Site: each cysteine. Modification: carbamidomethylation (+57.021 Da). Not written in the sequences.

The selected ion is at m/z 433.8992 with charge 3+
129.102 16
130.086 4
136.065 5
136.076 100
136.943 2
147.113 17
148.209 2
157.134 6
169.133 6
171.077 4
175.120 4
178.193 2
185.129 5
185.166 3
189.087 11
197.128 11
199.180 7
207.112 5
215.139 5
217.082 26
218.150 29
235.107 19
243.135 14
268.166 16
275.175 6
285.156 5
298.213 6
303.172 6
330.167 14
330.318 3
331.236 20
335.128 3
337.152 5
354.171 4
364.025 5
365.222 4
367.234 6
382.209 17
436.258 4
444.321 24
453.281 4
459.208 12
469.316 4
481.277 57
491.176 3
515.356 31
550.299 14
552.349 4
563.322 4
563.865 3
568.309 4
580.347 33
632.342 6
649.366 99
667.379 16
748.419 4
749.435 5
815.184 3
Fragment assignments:
* 147.113 = y1
* 218.150 = y2
* 331.236 = y3
* 444.321 = y4
* 515.356 = y5
* 217.082 = b2
* 330.167 = b3
* 459.208 = b4
* 129.102 = y1-H2O
* 130.086 = y1-NH3
* 189.087 = a2
* 298.213 = int(ALL)
* 136.076 = imm. Y
ID: SEIEYYALLAK 0.99
PTMs: none
Elemental formula: C61H94N12O19
Calculated monoisotopic mass: 1298.6758 Da
Precursor mass error: -0.0 ppm
Share of listed intensity explained: 41%
Bonds covered: 8 of 10
Order not fixed by the main ion series: S1-E2

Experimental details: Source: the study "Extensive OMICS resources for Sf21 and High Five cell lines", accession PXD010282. Species listed for the study: Spodoptera frugiperda and Trichoplusia ni. Experimental condition: strain: High Five; material: cells; extract: tryptic peptides, high pH reversed-phase prefractionated; method: MaxQuant Andromeda peak list, HCD FTMS. The proteins had been digested by trypsin. The peak lists were processed by MaxQuant, which moves fragments of known charge to their 1+ m/z.